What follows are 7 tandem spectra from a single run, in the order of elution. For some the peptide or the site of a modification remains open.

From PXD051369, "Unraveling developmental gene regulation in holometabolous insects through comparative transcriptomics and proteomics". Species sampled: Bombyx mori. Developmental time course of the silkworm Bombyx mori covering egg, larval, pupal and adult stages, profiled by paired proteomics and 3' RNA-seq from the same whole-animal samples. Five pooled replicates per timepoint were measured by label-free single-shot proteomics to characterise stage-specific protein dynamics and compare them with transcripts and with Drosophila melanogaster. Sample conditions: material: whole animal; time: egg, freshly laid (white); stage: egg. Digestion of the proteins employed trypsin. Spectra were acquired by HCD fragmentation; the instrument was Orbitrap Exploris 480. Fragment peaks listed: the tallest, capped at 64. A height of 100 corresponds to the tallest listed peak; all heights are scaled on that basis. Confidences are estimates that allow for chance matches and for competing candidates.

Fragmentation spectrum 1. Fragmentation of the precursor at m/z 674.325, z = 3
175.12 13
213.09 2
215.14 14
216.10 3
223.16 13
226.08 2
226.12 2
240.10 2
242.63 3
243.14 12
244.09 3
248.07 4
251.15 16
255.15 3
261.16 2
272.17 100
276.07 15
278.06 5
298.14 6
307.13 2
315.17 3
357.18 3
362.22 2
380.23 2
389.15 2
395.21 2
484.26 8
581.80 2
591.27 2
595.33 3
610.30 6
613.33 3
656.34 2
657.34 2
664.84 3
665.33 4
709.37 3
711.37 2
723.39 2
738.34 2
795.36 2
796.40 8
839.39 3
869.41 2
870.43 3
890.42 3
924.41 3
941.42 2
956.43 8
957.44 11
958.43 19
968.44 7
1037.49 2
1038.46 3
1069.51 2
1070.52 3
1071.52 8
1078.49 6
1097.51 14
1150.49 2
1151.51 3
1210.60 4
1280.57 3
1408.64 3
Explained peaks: nothing assigned
Possible identities: no confident match
Neutral mass: 2019.953 Da

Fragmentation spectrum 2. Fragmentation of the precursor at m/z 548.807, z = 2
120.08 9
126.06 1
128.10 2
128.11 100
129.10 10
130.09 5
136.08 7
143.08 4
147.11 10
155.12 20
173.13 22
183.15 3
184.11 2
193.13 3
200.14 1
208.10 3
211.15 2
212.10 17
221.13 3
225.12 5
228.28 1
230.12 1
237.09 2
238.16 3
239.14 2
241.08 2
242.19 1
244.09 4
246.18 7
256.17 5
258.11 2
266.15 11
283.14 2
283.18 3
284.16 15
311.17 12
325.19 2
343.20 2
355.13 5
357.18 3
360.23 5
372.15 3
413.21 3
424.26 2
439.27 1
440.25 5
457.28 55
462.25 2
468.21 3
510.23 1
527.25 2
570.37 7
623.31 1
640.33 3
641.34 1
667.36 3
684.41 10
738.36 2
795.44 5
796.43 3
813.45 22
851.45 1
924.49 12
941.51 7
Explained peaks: 147.11: y1 +K | 246.18: y2 +V | 360.23: y3 +N | 457.28: y4 +P | 570.37: y5 +L | 684.41: y6 +N | 813.45: y7 +E | 941.51: y8 +Q | 284.16: b2 +[Acetyl]-LQ | 413.21: b3 +E | 527.25: b4 +N | 640.33: b5 +L | 129.10: y1-H2O | 130.09: y1-NH3 | 343.20: y3-NH3 | 439.27: y4-H2O | 440.25: y4-NH3 | 795.44: y7-H2O | 796.43: y7-NH3 | 924.49: y8-NH3 | 462.25: y8-H2O^2 | 266.15: b2-H2O | 510.23: b4-NH3 | 623.31: b5-NH3 | 128.11: a1 | 256.17: a2 | 183.15: LP-CO internal | 184.11: PN-CO internal | 211.15: LP internal | 212.10: PN internal | 230.12: QE-CO internal | 244.09: EN internal | 258.11: QE internal | 311.17: PNV internal | 325.19: NLP internal | 357.18: ENL internal | 372.15: QEN internal | 424.26: LPNV internal
Possible identities: {"[Acetyl]-LQENLPNVK": "85%"}
Neutral mass: 1095.599 Da

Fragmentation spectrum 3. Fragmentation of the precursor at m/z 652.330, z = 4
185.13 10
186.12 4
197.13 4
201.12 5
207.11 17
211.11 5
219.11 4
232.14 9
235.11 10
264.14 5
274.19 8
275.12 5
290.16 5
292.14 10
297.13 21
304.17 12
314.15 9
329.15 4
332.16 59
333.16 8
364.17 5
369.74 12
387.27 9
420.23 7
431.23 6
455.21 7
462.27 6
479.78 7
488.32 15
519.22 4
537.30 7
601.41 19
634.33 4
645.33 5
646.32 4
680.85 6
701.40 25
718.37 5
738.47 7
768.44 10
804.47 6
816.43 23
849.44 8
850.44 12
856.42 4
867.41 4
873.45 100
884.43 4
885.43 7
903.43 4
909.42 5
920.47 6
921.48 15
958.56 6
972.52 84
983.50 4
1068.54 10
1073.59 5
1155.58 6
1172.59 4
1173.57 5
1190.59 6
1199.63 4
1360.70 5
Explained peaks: 387.27: y3 +VLR | 488.32: y4 +T | 601.41: y5 +L | 738.47: y6 +H | 369.74: y6^2 | 958.56: y8 +GY | 479.78: y8^2 | 1073.59: y9 +D | 537.30: y9^2 | 645.33: y11^2 +TD | 1360.70: y12 +A | 680.85: y12^2 | 849.44: y15^2 +HTV | 292.14: b2 +[Delta:H(2)C(2)]-HQ | 455.21: b3 +Y | 909.42: b7 | 275.12: b2-NH3
Possible identities: {"[Delta:H(2)C(2)]-HQYPVEEHTVATDDGYHLTVLR": "80%"}
Neutral mass: 2605.291 Da

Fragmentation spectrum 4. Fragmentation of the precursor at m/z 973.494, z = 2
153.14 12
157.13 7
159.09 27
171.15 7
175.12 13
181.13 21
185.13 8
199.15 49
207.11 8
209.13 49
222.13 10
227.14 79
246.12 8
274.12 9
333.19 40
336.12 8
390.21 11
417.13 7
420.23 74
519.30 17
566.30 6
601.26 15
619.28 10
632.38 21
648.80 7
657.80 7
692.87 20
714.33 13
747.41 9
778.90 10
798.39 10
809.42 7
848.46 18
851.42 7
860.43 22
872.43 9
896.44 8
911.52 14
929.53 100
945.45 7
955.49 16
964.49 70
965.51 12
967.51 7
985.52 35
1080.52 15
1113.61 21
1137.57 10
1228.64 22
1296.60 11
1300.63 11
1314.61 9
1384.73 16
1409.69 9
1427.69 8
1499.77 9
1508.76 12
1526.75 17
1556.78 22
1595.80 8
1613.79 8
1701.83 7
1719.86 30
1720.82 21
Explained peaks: 333.19: y2 +WK | 420.23: y3 +S | 519.30: y4 +V | 632.38: y5 +L | 747.41: y6 +D | 848.46: y7 +T | 985.52: y8 +H | 1113.61: y9 +K | 1228.64: y10 +D | 1384.73: y12 +GV | 692.87: y12^2 | 1499.77: y13 +D | 1556.78: y14 +G | 778.90: y14^2 | 1719.86: y15 +Y | 860.43: y15^2 | 227.14: b2 +[Acetyl]-IA | 390.21: b3 +Y | 619.28: b6 +GDG | 1314.61: b12 | 657.80: b12^2 | 1427.69: b13 +L | 1526.75: b14 +V | 1613.79: b15 +S | 967.51: y8-H2O | 1701.83: y15-H2O | 851.42: y15-H2O^2 | 209.13: b2-H2O | 1080.52: b10-H2O | 1296.60: b12-H2O | 648.80: b12-H2O^2 | 1409.69: b13-H2O | 1508.76: b14-H2O | 1595.80: b15-H2O | 798.39: b15-H2O^2 | 199.15: a2 | 964.49: p-H2O^2 | 246.12: SW-CO internal | 274.12: SW internal | 336.12: YGD internal | 159.09: immonium W
Possible identities: {"[Acetyl]-IAYGDGVDKHTDLVSWK": "55%"}
Neutral mass: 1944.973 Da

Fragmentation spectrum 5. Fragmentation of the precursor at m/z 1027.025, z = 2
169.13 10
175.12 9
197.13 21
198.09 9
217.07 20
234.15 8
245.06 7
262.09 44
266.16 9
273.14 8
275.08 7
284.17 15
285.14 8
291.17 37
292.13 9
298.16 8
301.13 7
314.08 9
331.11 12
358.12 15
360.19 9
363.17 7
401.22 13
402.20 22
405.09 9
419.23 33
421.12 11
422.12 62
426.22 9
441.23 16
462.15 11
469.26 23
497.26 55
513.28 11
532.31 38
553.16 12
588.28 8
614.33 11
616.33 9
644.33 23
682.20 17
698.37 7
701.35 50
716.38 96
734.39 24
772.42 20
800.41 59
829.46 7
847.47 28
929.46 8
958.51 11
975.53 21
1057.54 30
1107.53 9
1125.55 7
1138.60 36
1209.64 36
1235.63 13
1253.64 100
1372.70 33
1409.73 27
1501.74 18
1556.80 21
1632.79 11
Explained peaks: 284.17: y2 +HK | 513.28: y5 +GTA | 614.33: y6 +T | 929.46: y8 +EW | 1409.73: y14 | 1556.80: y15 +F | 197.13: b2 +[Delta:H(2)C(2)]-VA | 360.19: b3 +Y | 497.26: b4 +H | 644.33: b5 +F | 701.35: b6 +G | 800.41: b7 +V | 1253.64: b12 | 266.16: y2-H2O | 1235.63: b12-H2O | 169.13: a2 | 469.26: a4 | 616.33: a5 | 772.42: a7 | 441.23: HFGV internal
Possible identities: {"[Delta:H(2)C(2)]-VAYHFGVPVGAEWTGTAHK": "85%"}
Neutral mass: 2052.035 Da

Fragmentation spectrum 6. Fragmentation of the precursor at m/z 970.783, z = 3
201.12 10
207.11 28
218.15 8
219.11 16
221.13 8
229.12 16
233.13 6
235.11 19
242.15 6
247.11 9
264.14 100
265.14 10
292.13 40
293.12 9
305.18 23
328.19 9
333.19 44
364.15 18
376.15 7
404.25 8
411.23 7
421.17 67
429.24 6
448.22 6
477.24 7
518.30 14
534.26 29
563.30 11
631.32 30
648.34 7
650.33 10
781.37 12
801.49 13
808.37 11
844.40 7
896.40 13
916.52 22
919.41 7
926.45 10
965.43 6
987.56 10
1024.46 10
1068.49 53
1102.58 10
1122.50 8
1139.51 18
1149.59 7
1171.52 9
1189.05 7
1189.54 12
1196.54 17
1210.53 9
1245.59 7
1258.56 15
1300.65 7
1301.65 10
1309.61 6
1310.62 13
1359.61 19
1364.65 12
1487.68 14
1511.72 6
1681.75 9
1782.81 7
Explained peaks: 333.19: y3 +GTR | 448.22: y4 +D | 648.34: y6 +SI | 808.37: y7 +C[Carbamidomethyl] | 1068.49: y9 +PY | 1196.54: y10 +Q | 1359.61: y11 +Y | 1487.68: y12 +Q | 1681.75: y14 +GH | 1782.81: y15 +T | 965.43: y16^2 +F | 1139.51: y19^2 +ANY | 1189.05: y20^2 +V | 1245.59: y21^2 +L | 292.13: b2 +[Carbamidomethyl]-AY | 421.17: b3 +E | 534.26: b4 +L | 264.14: a2 | 201.12: SI internal | 229.12: ID internal | 1189.54: y20^2 iso1
Possible identities: {"[Carbamidomethyl]-AYELVANYFTGHQYQPYC[Carbamidomethyl]SIDGTR": "65%", "AYE[Carbamidomethyl]LVANYFTGHQYQPYC[Carbamidomethyl]SIDGTR": "5%"}
Same sequence; the site is what is uncertain.
Neutral mass: 2909.327 Da

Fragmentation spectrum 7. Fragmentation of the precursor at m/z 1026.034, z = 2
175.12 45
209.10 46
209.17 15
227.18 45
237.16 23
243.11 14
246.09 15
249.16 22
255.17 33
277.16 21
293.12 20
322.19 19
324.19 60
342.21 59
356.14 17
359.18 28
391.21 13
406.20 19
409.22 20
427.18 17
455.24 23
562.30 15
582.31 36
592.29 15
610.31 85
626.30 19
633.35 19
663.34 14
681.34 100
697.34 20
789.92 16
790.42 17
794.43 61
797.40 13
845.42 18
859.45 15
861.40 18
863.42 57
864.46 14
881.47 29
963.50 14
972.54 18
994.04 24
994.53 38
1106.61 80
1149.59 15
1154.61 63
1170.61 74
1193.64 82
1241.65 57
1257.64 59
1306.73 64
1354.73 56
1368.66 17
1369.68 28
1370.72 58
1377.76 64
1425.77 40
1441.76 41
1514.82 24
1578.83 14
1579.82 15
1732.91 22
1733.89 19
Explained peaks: 175.12: y1 +R | 861.40: y6 | 1170.61: y9 +PIV | 1257.64: y10 +S | 1370.72: y11 +L | 1441.76: y12 +A | 1578.83: y13 +H | 789.92: y13^2 | 255.17: b2 +[Acetyl]-IV | 342.21: b3 +S | 610.31: b5 +MH | 681.34: b6 +A | 794.43: b7 +L | 881.47: b8 +S | 797.40: y6-CH4SO | 1106.61: y9-CH4SO | 1193.64: y10-CH4SO | 1306.73: y11-CH4SO | 1377.76: y12-CH4SO | 1514.82: y13-CH4SO | 237.16: b2-H2O | 324.19: b3-H2O | 455.24: b4-H2O | 592.29: b5-H2O | 663.34: b6-H2O | 227.18: a2 | 582.31: a5 | 994.04: p-CH4SO^2 | 209.10: HA internal | 322.19: HAL internal | 356.14: SMH internal | 409.22: HALS internal | 427.18: SMHA internal | 790.42: y13^2 iso1 | 994.53: p-CH4SO^2 iso1 | 1579.82: y13 iso1
Possible identities: {"[Acetyl]-IVSMHALSPIVYM[Oxidation]NYVR": "90%"}
Neutral mass: 2050.053 Da